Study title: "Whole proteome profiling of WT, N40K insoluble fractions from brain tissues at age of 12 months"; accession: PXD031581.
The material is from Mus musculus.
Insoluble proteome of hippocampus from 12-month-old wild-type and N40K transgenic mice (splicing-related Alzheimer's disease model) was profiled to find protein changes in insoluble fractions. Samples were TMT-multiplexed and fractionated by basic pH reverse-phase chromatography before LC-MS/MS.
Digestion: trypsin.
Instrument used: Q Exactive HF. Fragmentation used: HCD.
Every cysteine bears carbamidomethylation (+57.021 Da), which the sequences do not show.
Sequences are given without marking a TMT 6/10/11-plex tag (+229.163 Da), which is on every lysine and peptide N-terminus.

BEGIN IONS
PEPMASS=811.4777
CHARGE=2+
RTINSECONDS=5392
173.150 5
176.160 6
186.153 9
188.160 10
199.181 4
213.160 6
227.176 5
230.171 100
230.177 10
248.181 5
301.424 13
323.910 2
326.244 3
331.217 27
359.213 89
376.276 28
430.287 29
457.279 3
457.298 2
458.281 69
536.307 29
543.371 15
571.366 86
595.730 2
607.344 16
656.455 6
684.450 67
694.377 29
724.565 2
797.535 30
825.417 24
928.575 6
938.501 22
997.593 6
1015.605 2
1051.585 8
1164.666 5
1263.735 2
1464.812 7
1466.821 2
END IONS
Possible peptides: {"EVLLLMSACK": 0.99}
Mods: only the fixed ones; Elemental formula: C66[13C]8H130N14[15N]2O19S2; Calculated monoisotopic mass: 1620.9349 Da; Share of listed intensity explained: 90%; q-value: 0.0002; Order not shown by the fragments: none
Peak annotations:
  199.181 internal LL-CO
  213.160 internal VL
  227.176 internal LL
  230.171 intact tag
  326.244 internal VLL
  331.217 a1
  359.213 b1
  376.276 y1
  430.287 a2
  458.281 b2
  536.307 y2
  543.371 a3
  571.366 b3
  607.344 y3
  656.455 a4
  684.450 b4
  694.377 y4
  797.535 b5
  825.417 y5
  928.575 b6
  938.501 y6
  997.593 b7-H2O
  1015.605 b7
  1051.585 y7
  1164.666 y8
  1263.735 y9